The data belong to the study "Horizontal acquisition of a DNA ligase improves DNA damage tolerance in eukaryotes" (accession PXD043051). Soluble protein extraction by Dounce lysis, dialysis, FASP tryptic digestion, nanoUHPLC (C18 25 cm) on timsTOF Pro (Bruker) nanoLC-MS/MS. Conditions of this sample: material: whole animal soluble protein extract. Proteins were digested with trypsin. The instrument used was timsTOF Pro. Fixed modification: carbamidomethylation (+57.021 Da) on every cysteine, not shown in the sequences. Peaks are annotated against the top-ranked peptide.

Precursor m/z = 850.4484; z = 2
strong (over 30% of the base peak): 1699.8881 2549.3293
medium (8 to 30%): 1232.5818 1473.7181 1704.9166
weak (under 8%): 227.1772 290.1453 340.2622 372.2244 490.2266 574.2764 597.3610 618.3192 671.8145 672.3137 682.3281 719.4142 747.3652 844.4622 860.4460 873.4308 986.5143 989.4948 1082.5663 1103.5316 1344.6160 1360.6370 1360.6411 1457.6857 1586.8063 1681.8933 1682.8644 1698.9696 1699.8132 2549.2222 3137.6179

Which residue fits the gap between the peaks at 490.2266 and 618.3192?
The difference is 128.0926, which corresponds to lysine (K), residue mass 128.0950.

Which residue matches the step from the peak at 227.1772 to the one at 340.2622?
For a gap of 113.0850, the match is leucine or isoleucine (L/I), with residue mass 113.0841.

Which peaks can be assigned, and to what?
m/z 290.15: y2
m/z 490.23: y4
m/z 618.32: y5
m/z 747.37: y6
m/z 860.45: y7
m/z 989.49: y8
m/z 1103.53: y9
m/z 1232.58: y10
m/z 1360.64: y11
m/z 1473.72: y12
m/z 1586.81: y13
m/z 227.18: b2
m/z 340.26: b3
m/z 597.36: b5
m/z 1082.57: b9
m/z 671.81: y11-H2O²⁺
m/z 672.31: y11-NH3²⁺
m/z 1699.89: precursor

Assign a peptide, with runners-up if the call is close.
LLIQENELEKAEDR (near certain, 99%)

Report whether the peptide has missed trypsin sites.
Yes, 1: after K10.

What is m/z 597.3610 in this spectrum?
Ion: b5. m/z: 597.3610. Corresponds to the first 5 residues (LLIQE), charge 1+.

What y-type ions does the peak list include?
y2, y4, y5, y6, y7, y8, y9, y10, y11, y12 and y13.